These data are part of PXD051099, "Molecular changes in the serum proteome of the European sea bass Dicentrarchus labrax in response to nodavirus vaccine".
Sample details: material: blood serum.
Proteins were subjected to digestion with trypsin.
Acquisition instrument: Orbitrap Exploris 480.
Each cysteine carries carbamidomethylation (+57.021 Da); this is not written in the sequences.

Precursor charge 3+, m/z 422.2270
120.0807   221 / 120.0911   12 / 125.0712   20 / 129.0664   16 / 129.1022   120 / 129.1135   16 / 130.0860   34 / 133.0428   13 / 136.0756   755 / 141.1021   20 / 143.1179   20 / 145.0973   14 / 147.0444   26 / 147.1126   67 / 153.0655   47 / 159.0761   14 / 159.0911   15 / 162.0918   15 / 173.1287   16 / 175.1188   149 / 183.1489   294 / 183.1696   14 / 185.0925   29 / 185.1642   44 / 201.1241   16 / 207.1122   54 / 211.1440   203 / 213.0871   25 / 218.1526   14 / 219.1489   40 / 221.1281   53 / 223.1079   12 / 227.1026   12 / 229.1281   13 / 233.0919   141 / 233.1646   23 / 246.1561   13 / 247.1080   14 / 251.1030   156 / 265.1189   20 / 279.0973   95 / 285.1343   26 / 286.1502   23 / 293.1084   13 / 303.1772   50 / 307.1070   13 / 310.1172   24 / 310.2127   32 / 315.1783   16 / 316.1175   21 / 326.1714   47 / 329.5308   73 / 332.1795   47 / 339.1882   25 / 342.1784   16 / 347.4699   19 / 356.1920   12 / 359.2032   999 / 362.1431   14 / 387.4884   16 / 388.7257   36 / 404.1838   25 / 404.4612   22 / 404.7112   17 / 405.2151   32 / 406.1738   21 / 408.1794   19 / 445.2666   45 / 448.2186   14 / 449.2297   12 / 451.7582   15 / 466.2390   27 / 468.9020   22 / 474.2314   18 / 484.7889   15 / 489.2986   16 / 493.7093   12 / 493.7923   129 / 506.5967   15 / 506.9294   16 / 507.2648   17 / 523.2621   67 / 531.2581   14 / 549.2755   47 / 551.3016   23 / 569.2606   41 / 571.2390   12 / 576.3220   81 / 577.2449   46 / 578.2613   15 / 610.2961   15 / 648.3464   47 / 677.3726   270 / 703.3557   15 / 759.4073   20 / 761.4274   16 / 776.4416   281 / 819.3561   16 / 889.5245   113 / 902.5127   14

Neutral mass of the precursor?
Applying (m/z − 1.00728) × 3 yields 1263.659 Da.

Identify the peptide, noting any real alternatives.
YDPLVTSWRK
Confidence: 0.99

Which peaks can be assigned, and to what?
* 129.1022 = y_1-H2O
* 129.1135 = immonium R
* 130.0860 = y_1-NH3
* 136.0756 = immonium Y
* 147.1126 = y_1
* 159.0911 = immonium W
* 251.1030 = a_2
* 279.0973 = b_2
* 310.2127 = internal PLV
* 326.1714 = internal DPL
* 329.5308 = y_8+++
* 339.1882 = y_5++
* 388.7257 = y_6++
* 445.2666 = y_7++
* 474.2314 = internal VTSW
* 484.7889 = y_8-H2O++
* 493.7923 = y_8++
* 551.3016 = y_9++
* 576.3220 = y_4
* 677.3726 = y_5
* 759.4073 = y_6-NH3
* 776.4416 = y_6
* 889.5245 = y_7